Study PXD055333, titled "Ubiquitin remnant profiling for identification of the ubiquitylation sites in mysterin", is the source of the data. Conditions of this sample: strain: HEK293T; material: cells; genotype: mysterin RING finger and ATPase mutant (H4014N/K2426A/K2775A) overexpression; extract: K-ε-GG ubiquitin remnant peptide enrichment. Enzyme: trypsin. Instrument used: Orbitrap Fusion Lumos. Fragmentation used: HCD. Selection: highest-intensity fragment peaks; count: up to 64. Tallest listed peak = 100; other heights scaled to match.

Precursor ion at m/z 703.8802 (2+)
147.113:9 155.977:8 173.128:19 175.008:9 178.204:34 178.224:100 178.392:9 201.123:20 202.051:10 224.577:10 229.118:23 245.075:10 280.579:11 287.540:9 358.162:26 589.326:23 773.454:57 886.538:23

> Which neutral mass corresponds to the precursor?
1405.746 Da, the result of (m/z minus 1.00728) times 2.

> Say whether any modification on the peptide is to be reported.
Yes, the peptide bears a diglycine remnant of ubiquitin on K9.

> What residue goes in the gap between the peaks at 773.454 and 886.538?
The gap is 113.084, which matches leucine or isoleucine (L/I), residue mass 113.084.

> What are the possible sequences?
{"LDEYIAIAK[GG]EK": "98%"}

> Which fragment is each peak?
y1 147.113 | a2 201.123 | b2 229.118 | b3 358.162 | y4 589.326 | y6 773.454 | y7 886.538

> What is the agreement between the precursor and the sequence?
The calculated m/z equals 703.8799; accordingly, the error equals +0.4 ppm.

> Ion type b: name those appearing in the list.
b2 and b3.

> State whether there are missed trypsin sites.
No site was missed.